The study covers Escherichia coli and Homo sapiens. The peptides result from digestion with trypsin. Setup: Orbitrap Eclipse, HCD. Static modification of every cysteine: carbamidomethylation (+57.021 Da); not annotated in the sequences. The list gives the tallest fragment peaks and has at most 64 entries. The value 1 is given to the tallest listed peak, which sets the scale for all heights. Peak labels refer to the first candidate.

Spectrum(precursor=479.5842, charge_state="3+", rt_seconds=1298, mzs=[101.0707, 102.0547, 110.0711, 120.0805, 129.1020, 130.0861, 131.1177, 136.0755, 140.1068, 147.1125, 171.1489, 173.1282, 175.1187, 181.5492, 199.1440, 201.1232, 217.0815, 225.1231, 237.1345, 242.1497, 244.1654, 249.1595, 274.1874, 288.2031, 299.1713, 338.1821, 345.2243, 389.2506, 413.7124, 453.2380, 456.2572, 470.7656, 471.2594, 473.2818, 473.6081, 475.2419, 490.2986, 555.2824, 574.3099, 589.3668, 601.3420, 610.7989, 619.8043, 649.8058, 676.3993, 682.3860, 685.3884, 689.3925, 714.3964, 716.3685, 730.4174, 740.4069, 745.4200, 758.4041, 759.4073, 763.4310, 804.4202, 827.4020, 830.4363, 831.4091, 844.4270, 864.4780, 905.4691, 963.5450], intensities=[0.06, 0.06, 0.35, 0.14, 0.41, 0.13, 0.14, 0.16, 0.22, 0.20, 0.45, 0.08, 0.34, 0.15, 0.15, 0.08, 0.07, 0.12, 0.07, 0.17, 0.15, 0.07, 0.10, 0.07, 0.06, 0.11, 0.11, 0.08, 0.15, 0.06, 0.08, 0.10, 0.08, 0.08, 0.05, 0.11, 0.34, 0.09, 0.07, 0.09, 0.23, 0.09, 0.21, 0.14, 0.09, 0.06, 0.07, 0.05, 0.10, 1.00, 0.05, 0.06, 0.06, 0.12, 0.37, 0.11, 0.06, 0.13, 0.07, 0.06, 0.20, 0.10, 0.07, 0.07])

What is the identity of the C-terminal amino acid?
Lysine (K)

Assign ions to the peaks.
m/z 102.0547: E immonium
m/z 120.0805: F immonium
m/z 129.1020: y1-H2O
m/z 130.0861: y1-NH3
m/z 147.1125: y1
m/z 171.1489: a2
m/z 199.1440: b2
m/z 453.2380: y7^2+
m/z 555.2824: y9^2+
m/z 610.7989: y10-H2O^2+
m/z 619.8043: y10^2+
m/z 689.3925: y5
m/z 804.4202: y6
m/z 905.4691: y7

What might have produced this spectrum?
VVEGFTDEEKRK 0.99
Probably co-isolated: VTHHVTSSVTTLR [z=3] - y1 175.1187, b2 201.1232, y2 288.2031, b3 338.1821, y3 389.2506, b4 475.2419, y4 490.2986, b5 574.3099, y5 589.3668, y6 676.3993, y7 763.4310, y8 864.4780, y9 963.5450